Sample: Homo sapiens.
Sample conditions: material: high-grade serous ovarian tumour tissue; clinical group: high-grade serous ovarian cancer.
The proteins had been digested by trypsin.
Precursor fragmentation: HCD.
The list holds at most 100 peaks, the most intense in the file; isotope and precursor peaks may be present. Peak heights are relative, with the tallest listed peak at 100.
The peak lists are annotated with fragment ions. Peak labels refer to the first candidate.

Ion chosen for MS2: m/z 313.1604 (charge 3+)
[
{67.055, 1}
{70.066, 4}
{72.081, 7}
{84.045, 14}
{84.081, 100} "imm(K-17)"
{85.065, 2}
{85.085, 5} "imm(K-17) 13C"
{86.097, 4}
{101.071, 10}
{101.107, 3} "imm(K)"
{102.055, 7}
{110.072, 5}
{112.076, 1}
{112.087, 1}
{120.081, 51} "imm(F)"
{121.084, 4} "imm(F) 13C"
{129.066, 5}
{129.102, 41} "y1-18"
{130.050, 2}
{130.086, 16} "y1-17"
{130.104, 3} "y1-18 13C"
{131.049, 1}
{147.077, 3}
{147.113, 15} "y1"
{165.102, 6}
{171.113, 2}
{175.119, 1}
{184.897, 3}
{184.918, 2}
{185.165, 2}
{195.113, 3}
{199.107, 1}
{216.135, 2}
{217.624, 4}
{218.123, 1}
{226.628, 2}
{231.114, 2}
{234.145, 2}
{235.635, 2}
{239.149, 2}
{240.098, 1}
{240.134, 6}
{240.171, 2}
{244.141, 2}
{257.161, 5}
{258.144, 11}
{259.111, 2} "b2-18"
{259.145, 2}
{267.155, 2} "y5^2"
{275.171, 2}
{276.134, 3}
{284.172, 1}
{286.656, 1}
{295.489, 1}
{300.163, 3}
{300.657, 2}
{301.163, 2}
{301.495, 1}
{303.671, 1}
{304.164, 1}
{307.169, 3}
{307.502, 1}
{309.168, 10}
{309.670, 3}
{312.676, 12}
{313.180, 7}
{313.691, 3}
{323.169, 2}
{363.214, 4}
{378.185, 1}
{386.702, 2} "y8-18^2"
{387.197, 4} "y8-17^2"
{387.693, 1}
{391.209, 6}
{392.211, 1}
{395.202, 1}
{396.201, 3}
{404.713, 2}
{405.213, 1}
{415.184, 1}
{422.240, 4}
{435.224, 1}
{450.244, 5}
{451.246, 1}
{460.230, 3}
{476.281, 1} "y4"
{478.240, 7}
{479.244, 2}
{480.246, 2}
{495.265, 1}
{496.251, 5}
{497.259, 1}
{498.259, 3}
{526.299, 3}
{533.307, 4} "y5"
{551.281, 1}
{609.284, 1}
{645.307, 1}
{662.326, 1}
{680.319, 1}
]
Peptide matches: {"FQ(+0.98)GAGSNKK": "speculative", "EKEEM(+15.99)KK": "speculative", "FQGAGSNKK with an M+1 precursor": "speculative"}
Observed mass: 936.459 Da